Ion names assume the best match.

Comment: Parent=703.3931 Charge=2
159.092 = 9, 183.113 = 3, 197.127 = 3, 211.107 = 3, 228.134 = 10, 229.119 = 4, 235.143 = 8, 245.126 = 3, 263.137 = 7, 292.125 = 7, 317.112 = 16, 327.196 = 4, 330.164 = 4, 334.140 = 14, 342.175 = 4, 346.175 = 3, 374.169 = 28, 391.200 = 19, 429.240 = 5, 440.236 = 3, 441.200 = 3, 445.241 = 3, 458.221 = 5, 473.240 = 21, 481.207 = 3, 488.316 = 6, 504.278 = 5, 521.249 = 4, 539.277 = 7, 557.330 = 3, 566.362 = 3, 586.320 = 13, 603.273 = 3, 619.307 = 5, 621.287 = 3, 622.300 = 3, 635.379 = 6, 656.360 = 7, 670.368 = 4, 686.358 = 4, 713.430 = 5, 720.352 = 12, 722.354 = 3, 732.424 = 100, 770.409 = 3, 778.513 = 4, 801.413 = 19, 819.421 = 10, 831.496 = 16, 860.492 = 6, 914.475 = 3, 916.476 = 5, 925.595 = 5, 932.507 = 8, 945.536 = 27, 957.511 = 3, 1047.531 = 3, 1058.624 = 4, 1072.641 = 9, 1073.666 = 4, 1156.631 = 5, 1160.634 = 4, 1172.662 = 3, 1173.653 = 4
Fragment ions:
334.14  y2
481.21  y3
778.51  b8
925.60  b9
1072.64  b10
1047.53  y9-18
159.09  imm(W)
Putative peptide: VLKPGGLLFFWE (45%)
Precursor neutral mass: 1404.772 Da

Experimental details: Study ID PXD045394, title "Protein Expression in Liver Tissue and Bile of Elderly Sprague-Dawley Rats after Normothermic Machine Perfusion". The sample was taken from Rattus norvegicus. The study asks how donor age affects liver graft quality during normothermic ex vivo machine perfusion. Livers from 3- and 12-month-old rats were either perfused for 6 hours at 37 °C or kept in static cold storage as reference (6 per group). Liver tissue and bile after perfusion were analysed by label-free proteomics. Conditions of this sample: strain: Sprague-Dawley; material: liver tissue. The proteins underwent trypsin digestion. MS instrument: impact II.